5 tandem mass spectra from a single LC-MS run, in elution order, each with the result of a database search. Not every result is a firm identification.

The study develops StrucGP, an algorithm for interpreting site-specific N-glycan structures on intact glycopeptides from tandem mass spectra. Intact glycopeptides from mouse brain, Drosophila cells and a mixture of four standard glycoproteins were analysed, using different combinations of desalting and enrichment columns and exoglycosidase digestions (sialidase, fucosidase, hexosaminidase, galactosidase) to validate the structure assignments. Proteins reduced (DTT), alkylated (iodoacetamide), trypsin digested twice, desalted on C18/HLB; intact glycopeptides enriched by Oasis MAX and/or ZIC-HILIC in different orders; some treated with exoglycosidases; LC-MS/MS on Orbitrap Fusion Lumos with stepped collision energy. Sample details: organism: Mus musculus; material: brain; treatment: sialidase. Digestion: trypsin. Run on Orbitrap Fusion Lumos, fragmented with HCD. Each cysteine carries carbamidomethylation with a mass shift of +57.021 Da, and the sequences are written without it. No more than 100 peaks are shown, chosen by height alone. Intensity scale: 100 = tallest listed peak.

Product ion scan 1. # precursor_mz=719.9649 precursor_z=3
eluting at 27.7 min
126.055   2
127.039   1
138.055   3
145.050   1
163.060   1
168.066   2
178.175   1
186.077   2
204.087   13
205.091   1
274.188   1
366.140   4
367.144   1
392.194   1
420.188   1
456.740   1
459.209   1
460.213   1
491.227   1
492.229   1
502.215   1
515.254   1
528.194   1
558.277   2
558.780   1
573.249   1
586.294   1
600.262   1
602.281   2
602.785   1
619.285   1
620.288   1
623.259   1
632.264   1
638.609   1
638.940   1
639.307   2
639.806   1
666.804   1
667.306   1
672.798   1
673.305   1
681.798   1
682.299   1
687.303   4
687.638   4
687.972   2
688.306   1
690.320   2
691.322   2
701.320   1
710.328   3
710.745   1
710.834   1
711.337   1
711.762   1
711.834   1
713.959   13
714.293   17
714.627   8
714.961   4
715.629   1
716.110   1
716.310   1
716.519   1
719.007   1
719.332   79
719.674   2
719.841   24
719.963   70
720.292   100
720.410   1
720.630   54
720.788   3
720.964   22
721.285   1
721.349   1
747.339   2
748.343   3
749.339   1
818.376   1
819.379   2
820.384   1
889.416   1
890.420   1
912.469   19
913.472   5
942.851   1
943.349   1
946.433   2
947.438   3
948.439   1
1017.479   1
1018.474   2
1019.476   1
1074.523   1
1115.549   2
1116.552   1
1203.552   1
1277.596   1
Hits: none found

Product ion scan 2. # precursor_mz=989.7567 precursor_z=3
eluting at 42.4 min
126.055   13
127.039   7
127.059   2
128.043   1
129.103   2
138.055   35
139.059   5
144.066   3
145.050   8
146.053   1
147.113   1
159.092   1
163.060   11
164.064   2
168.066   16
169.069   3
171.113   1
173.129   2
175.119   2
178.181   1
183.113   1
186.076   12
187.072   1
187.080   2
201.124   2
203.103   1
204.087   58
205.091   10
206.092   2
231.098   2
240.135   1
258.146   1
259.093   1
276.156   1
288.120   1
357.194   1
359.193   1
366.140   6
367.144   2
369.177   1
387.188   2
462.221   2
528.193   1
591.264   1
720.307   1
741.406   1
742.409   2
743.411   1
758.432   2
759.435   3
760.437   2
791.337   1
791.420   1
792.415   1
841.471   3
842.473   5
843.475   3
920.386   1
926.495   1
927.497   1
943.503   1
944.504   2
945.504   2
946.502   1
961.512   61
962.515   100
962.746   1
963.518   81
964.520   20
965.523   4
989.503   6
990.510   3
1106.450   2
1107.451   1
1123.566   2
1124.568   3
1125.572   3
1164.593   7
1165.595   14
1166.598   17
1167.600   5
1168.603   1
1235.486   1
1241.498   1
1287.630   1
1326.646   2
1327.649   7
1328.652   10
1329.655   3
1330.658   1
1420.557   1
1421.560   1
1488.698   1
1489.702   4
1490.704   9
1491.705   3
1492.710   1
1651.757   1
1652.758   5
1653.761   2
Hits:
1. VTEGVTEEEDKEAQGQ[Deamidated]EGEEAEEGEEK via the M+1 peak - more likely than not, 80%
2. VTEGVTEEEDKEAQ[Deamidated]GQEGEEAEEGEEK via the M+1 peak - less likely, 5%
Annotated peaks (top candidate): 129.103 [y1-H2O]; 147.113 [y1]; 173.129 [a2]; 183.113 [b2-H2O]; 201.124 [b2]; 203.103 [y3++]; 258.146 [y2-H2O]; 276.156 [y2]; 359.193 [a4]; 369.177 [b4-H2O]; 387.188 [b4]; 462.221 [y4]; 591.264 [y5]; 720.307 [y6]; 791.337 [y7]; 920.386 [y8]; 1106.450 [y10]; 1107.451 [y10 13C]; 1235.486 [y11]; 1421.560 [y13]

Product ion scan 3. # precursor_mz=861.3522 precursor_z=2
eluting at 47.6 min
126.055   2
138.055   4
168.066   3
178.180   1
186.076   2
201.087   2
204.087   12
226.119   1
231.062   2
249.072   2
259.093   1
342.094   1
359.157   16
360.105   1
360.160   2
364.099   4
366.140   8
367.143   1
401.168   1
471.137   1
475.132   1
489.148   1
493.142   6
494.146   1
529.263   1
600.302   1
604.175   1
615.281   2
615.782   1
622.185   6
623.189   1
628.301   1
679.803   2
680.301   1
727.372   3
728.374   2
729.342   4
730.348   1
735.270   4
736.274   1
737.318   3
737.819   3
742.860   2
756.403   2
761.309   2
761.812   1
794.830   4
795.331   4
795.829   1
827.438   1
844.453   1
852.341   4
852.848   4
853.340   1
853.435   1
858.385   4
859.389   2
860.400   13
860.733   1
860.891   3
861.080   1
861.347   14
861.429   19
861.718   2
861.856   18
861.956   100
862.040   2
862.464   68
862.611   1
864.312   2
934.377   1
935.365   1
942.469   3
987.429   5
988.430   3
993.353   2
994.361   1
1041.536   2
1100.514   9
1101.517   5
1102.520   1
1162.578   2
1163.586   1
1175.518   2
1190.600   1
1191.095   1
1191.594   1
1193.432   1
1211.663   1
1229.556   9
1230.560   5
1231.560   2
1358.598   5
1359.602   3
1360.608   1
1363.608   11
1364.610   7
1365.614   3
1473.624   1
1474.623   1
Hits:
1. AEAEKAEEELEEDDD - almost certain, 99%
Monoisotopic mass: 1720.6799 Da
Share of listed intensity explained: 35%
Annotated peaks: 201.087 [b2]; 231.062 [y2-H2O]; 249.072 [y2]; 259.093 [int EE]; 342.094 [int EDD-H2O]; 360.105 [int EDD]; 364.099 [y3]; 401.168 [b4]; 475.132 [y4-H2O]; 489.148 [int EEDD]; 493.142 [y4]; 494.146 [y4 13C]; 529.263 [b5]; 600.302 [b6]; 604.175 [y5-H2O]; 615.281 [b11++]; 615.782 [b11++ 13C]; 622.185 [y5]; 623.189 [y5 13C]; 679.803 [b12++]; 680.301 [b12++ 13C]; 729.342 [b7]; 730.348 [b7 13C]; 735.270 [y6]; 736.274 [y6 13C]; 737.318 [b13++]; 737.819 [b13++ 13C]; 761.309 [y13++]; 761.812 [y13++ 13C]; 794.830 [b14++]; 795.331 [b14++ 13C]; 795.829 [b14++ 13C2]; 852.341 [precursor-H2O++]; 852.848 [precursor-H2O++ 13C]; 858.385 [b8]; 859.389 [b8 13C]; 861.347 [precursor++]; 861.856 [precursor++ 13C]; 864.312 [y7]; 987.429 [b9]; 988.430 [b9 13C]; 993.353 [y8]; 994.361 [y8 13C]; 1100.514 [b10]; 1101.517 [b10 13C]; 1102.520 [b10 13C2]; 1193.432 [y10]; 1229.556 [b11]; 1230.560 [b11 13C]; 1231.560 [b11 13C2]; 1358.598 [b12]; 1359.602 [b12 13C]; 1360.608 [b12 13C2]; 1473.624 [b13]; 1474.623 [b13 13C]

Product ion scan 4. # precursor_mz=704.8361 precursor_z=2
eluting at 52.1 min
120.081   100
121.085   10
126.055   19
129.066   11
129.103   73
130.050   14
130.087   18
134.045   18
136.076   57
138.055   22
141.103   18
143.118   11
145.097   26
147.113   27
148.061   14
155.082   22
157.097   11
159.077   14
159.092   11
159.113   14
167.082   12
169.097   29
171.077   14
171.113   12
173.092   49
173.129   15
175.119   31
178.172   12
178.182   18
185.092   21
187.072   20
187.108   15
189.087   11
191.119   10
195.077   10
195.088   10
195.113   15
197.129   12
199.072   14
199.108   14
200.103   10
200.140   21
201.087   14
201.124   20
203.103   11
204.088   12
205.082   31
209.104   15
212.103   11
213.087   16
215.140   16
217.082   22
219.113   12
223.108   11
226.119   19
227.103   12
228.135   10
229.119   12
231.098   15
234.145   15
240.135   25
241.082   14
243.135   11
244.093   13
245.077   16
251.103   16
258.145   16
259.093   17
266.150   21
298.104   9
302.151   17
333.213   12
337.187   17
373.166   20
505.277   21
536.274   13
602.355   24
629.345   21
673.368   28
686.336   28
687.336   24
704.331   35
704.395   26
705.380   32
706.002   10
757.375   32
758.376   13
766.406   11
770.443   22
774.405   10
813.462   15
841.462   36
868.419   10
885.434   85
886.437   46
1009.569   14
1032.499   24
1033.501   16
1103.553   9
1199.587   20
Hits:
1. KEIEDAAQFATAD - almost certain, 99%
Monoisotopic mass: 1407.6518 Da
Share of listed intensity explained: 24%
Annotated peaks: 120.081 [Imm-F]; 121.085 [Imm-F 13C]; 134.045 [y1]; 187.072 [y2-H2O]; 205.082 [y2]; 240.135 [b2-H2O]; 258.145 [b2]; 686.336 [b6]; 687.336 [b6 13C]; 757.375 [b7]; 758.376 [b7 13C]; 885.434 [b8]; 886.437 [b8 13C]; 1032.499 [b9]; 1033.501 [b9 13C]

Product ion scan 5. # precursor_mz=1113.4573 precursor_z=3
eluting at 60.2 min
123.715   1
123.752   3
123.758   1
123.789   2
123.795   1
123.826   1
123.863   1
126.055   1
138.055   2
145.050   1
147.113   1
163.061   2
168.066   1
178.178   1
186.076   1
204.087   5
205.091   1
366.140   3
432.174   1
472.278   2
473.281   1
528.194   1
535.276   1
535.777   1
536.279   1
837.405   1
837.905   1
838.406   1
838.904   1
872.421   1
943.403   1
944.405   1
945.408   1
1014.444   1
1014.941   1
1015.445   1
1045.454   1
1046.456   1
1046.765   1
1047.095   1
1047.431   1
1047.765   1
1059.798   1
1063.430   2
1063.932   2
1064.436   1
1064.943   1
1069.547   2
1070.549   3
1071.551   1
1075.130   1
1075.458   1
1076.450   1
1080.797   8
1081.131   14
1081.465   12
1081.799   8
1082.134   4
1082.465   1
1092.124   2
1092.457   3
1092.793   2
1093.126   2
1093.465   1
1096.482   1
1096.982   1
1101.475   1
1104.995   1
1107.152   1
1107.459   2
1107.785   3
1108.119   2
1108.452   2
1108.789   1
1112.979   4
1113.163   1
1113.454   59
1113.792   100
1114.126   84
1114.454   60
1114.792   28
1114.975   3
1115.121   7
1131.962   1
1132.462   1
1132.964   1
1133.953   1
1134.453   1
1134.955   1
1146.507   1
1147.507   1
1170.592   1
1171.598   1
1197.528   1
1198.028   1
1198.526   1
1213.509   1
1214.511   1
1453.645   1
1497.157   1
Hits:
1. AELEEM[Oxidation]EEVHPS[Phospho]DEEEEETKAESFYQK - highly likely, 85%
Monoisotopic mass: 3337.3381 Da
Share of listed intensity explained: 77%
Annotated peaks: 147.113 [y1]; 872.421 [y7]; 1014.444 [y17-H3PO4++]; 1014.941 [y17-H3PO4++ 13C]; 1015.445 [y17-H3PO4++ 13C2]; 1046.765 [y25+++]; 1047.095 [y25+++ 13C]; 1047.431 [y25+++ 13C2]; 1047.765 [y25+++ 13C3]; 1063.430 [y17++]; 1063.932 [y17++ 13C]; 1064.436 [y17++ 13C2]; 1064.943 [y17++ 13C3]; 1076.450 [b9]; 1080.797 [precursor-H3PO4+++]; 1081.131 [precursor-H3PO4+++ 13C]; 1081.465 [precursor-H3PO4+++ 13C2]; 1081.799 [precursor-H3PO4+++ 13C3]; 1092.124 [precursor-CH4SO+++]; 1092.457 [precursor-CH4SO+++ 13C]; 1092.793 [precursor-CH4SO+++ 13C2]; 1093.126 [precursor-CH4SO+++ 13C3]; 1107.459 [precursor-H2O+++]; 1107.785 [precursor-H2O+++ 13C]; 1108.119 [precursor-H2O+++ 13C2]; 1108.452 [precursor-H2O+++ 13C3]; 1113.454 [precursor+++]; 1113.792 [precursor+++ 13C]; 1114.126 [precursor+++ 13C2]; 1114.454 [precursor+++ 13C3]; 1131.962 [y18++]; 1132.462 [y18++ 13C]; 1132.964 [y18++ 13C2]; 1213.509 [b10]; 1214.511 [b10 13C]